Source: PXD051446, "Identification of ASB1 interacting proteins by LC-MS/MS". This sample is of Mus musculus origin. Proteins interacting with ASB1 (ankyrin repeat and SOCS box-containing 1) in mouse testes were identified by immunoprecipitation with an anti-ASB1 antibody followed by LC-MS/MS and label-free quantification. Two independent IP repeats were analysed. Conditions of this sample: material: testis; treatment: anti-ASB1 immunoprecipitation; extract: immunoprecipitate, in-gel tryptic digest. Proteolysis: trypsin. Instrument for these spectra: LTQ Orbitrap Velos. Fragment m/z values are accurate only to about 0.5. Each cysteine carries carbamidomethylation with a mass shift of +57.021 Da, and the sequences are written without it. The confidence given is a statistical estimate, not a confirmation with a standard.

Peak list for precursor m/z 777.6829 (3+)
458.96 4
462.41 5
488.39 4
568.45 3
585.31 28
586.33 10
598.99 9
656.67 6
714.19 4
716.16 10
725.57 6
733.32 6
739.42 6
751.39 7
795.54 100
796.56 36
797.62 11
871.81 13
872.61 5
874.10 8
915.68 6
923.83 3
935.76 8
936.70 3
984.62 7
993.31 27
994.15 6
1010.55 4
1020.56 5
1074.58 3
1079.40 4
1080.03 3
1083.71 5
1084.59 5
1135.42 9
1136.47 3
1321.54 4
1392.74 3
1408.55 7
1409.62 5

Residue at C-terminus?
R, that is, arginine.

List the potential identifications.
WCDKADEDDWSKPLPPSER [confident]

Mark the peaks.
488.39 y4
585.31 y5 +P
795.54 y7 +PL
1010.55 y9 +SK
598.99 y10++ +W
871.81 y15++
935.76 y16++ +K
993.31 y17++ +D
1020.56 b8
1135.42 b9 +D
1321.54 b10 +W
1408.55 b11 +S
874.10 b14++ +KPL
586.33 y5 isotope
796.56 y7 isotope
1136.47 b9 isotope
1409.62 b11 isotope

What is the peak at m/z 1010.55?
The ion observed at m/z 1010.55 is y9. It represents the last 9 residues (SKPLPPSER), charge 1+.

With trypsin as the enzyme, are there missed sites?
1, after K4.

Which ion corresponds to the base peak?
m/z 795.54 = y7; the last 7 residues (PLPPSER), charge 1+.